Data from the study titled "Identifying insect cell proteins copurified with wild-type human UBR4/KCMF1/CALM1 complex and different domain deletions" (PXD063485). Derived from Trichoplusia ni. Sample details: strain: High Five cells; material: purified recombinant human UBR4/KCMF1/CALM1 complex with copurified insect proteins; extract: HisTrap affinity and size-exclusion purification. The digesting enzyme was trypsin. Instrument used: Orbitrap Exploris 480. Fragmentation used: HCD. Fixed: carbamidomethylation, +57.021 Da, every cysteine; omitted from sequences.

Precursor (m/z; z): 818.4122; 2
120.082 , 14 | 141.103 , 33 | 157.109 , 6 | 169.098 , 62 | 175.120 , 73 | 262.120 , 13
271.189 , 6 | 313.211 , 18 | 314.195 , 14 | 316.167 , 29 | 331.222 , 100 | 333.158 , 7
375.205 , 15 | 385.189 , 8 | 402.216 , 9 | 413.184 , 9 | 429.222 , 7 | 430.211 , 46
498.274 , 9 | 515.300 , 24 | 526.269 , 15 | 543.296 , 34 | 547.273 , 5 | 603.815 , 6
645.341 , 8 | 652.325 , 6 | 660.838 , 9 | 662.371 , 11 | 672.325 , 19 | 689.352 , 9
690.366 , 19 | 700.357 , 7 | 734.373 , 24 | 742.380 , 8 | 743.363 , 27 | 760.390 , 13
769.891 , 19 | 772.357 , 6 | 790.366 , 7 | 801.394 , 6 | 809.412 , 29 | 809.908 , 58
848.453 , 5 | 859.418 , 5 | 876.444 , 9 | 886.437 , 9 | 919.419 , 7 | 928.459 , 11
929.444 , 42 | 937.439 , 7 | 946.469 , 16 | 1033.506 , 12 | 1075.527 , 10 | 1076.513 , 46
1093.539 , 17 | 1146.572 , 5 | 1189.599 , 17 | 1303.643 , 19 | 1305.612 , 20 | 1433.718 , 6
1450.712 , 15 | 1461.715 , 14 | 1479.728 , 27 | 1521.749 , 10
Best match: PAFNLFWAGWDRR, confident, 99%
Mods: none
Formula: C79H106N22O17
Monoisotopic mass: 1634.8106 Da
Matched intensity: 89%
Bonds covered: 10 of 12
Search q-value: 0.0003
Protein match: Protease 1 (P15636)
Protein positions: 330-342
Measured neutral mass: 1634.810 Da
Peaks accounted for: {"120.082": "F immonium", "141.103": "a2", "157.109": "y1-H2O", "169.098": "b2", "175.120": "y1", "262.120": "int FN", "313.211": "y2-H2O", "314.195": "y2-NH3", "316.167": "b3", "331.222": "y2", "333.158": "int AFN", "375.205": "int FNL", "402.216": "a4", "413.184": "b4-NH3", "429.222": "y3-NH3", "430.211": "b4", "515.300": "a5", "526.269": "b5-NH3", "543.296": "b5", "547.273": "y8++", "603.815": "y9++", "652.325": "y10-NH3++", "660.838": "y10++", "662.371": "a6", "672.325": "y5-NH3", "689.352": "y5", "690.366": "b6", "734.373": "y11++", "742.380": "y6-H2O", "743.363": "y6-NH3", "760.390": "y6", "769.891": "y12++", "809.412": "parent-H2O++", "809.908": "parent-NH3++", "848.453": "a7", "859.418": "b7-NH3", "876.444": "b7", "928.459": "y7-H2O", "929.444": "y7-NH3", "946.469": "y7", "1075.527": "y8-H2O", "1076.513": "y8-NH3", "1093.539": "y8", "1189.599": "y9-NH3", "1303.643": "y10-NH3", "1305.612": "b11", "1433.718": "a12", "1450.712": "y11-NH3", "1461.715": "b12", "1521.749": "y12-NH3"}